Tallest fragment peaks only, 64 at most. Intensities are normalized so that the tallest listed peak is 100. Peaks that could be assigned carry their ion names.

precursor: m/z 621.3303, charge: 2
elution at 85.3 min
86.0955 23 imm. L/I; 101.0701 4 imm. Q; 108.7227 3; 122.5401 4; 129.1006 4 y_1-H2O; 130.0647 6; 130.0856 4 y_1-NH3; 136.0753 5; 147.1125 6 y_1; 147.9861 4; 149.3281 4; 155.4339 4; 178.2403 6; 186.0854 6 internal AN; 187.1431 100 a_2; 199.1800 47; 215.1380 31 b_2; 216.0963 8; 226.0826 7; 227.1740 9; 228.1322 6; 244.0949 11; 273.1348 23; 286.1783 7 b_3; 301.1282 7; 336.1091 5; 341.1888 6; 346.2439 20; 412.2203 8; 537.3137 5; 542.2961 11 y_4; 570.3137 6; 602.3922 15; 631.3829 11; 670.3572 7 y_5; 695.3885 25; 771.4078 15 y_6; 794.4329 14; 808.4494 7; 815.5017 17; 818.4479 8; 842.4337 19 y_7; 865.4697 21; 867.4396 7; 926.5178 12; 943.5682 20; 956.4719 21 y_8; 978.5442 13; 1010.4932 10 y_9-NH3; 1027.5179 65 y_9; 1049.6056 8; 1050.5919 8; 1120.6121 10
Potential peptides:
1) TIANATQFFTK - almost certain, 99%
PTMs: none
Molecular formula: C57H88N14O17
Precursor error: +0.7 ppm
Explained intensity: 45%
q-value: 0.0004
Neutral mass: 1240.646 Da
Order taken from the database: T1-I2, F8-T10

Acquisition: Conditions of this sample: organism: Saccharomyces cerevisiae. Protease used: trypsin. Tandem mass spectra were obtained by HCD.